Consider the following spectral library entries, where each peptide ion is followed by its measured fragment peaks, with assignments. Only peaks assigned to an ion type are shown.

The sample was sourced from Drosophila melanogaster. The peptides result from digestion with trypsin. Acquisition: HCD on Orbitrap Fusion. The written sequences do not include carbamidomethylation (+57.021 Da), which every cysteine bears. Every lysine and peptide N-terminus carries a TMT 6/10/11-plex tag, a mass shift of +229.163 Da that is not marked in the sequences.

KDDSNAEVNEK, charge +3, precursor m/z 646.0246
230.169 (100) (cleaved tag) | 351.732 (10) (b2++) | 358.265 (7) (y1-H2O) | 376.275 (38) (y1) | 409.244 (37) (b3++) | 505.319 (8) (y2) | 509.782 (30) (b5++) | 545.296 (13) (b6++) | 609.821 (31) (b7++) | 619.361 (20) (y3) |
640.350 (11) (precursor-NH3+++) | 659.354 (13) (b8++) | 718.431 (10) (y4) | 1218.640 (6) (b7)
Posterior probability: 99%

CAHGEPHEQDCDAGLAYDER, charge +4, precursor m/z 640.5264
110.071 (49) (Imm-H) | 133.043 (12) (Imm-C(cam)) | 136.076 (23) (Imm-Y) | 143.118 (16) (int. GL-CO) | 158.092 (8) (y1-NH3) | 171.113 (7) (int. GL) | 175.119 (36) (y1) | 207.124 (21) (int. PH-CO) | 230.170 (21) (cleaved tag) | 235.118 (21) (int. PH) |
279.097 (6) (int. YD) | 287.135 (10) (y2-NH3) | 299.652 (13) (b3++) | 304.161 (100) (y2) | 328.163 (14) (b4++) | 364.161 (10) (int. EPH) | 390.200 (18) (b1) | 392.684 (24) (b5++) | 402.162 (6) (y3-NH3) | 419.188 (13) (y3) |
433.243 (8) (a2) | 441.209 (15) (b6++) | 461.238 (23) (b2) | 464.205 (24) (b10+++) | 509.740 (26) (b7++) | 555.891 (12) (b12+++) | 556.224 (17) (b12+++ isotope) | 574.261 (25) (b8++) | 582.252 (24) (y4) | 598.296 (17) (b3) |
607.247 (9) (int. PHEQD) | 638.290 (9) (b9++) | 653.288 (54) (y5) | 655.322 (12) (b4) | 695.804 (18) (b10++) | 756.365 (17) (a5) | 766.372 (10) (y6) | 784.361 (69) (b5) | 823.393 (27) (y7) | 833.333 (17) (b12++) |
833.833 (20) (b12++ isotope) | 894.431 (11) (y8) | 897.363 (8) (b14++)
Posterior probability: 99%

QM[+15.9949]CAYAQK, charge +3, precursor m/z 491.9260
133.043 (23) (Imm-C(cam)) | 136.076 (100) (Imm-Y) | 230.170 (75) (cleaved tag) | 330.234 (10) (a1) | 358.228 (43) (b1) | 376.275 (79) (y1) | 486.325 (9) (y2-H2O) | 487.308 (24) (y2-NH3) | 504.335 (48) (y2) | 505.264 (16) (b2) |
575.371 (46) (y3) | 601.297 (15) (b3-CH4SO) | 637.301 (18) (a3) | 665.294 (34) (b3) | 708.337 (18) (a4) | 736.332 (27) (b4) | 738.435 (30) (y4)
Posterior probability: 99%